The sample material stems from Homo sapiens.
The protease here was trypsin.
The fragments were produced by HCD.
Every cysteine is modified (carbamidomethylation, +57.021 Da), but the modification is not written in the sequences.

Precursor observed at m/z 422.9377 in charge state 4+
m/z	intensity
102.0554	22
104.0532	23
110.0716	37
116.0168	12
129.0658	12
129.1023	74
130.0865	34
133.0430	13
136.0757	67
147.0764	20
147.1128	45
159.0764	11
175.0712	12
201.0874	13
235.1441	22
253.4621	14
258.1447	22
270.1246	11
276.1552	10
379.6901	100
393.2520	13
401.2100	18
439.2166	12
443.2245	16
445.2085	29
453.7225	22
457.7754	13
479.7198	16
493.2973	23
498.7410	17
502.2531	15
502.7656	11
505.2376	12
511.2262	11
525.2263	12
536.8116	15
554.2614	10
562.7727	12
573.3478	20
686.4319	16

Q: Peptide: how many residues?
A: Its length is 13 residues.

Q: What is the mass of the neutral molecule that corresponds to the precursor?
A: 1687.722 Da, from (m/z − 1.00728) × 4.

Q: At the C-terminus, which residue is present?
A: Lysine, K.

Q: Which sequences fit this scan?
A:
1. LGRRCDMCSNYEK | 0.99

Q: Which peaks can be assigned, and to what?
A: 379.6901: b6++ | 129.1023: y1-H2O | 136.0757: Y immonium | 147.1128: y1 | 130.0865: y1-NH3 | 445.2085: b7++ | 104.0532: M immonium | 102.0554: E immonium | 258.1447: y2-H2O | 253.4621: b6+++ | 133.0430: C(cam) immonium | 439.2166: y3 | 525.2263: b8++ | 276.1552: y2